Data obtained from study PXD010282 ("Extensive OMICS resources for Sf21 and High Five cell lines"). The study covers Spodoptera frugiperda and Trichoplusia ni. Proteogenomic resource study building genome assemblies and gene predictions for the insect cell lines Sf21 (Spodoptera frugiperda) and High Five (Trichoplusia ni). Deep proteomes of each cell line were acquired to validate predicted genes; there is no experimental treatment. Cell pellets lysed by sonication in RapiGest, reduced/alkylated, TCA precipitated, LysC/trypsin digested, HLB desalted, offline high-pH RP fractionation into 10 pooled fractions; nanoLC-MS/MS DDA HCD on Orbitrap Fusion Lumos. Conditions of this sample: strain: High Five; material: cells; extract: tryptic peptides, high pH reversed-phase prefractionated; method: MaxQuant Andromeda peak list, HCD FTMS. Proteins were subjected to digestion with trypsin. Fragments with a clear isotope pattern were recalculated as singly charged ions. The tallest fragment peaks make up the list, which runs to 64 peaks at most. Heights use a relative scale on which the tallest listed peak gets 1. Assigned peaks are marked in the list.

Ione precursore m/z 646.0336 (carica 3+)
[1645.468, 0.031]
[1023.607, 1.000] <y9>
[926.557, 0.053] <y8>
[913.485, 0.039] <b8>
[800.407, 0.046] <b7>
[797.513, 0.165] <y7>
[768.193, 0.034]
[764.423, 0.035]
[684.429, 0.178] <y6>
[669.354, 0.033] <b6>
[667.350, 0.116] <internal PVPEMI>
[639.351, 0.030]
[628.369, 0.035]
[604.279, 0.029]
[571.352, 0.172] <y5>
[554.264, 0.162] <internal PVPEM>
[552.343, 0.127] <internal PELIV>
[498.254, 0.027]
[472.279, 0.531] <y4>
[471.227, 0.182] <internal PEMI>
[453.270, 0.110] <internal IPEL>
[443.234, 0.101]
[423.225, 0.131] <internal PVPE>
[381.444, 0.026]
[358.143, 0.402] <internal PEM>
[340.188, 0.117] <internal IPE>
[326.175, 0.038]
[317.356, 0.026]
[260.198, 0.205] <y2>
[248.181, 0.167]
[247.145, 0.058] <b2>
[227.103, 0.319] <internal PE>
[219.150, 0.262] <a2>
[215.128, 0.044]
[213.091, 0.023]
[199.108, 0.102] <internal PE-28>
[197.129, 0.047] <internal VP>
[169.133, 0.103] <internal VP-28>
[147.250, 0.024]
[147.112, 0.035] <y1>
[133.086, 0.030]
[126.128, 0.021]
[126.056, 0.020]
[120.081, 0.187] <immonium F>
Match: FVPVPEMIPELIVPDLK [99%]
Elemental formula: C93H150N18O24S
Calculated monoisotopic mass: 1935.0791 Da
Mass error: -0.1 ppm
Intensity explained: 87%
Bonds covered: 11 of 16
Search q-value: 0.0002
Species: Trichoplusia ni
Neutral mass: 1935.079 Da
Order not shown by the fragments: F1-V2, P3-E6, P14-D15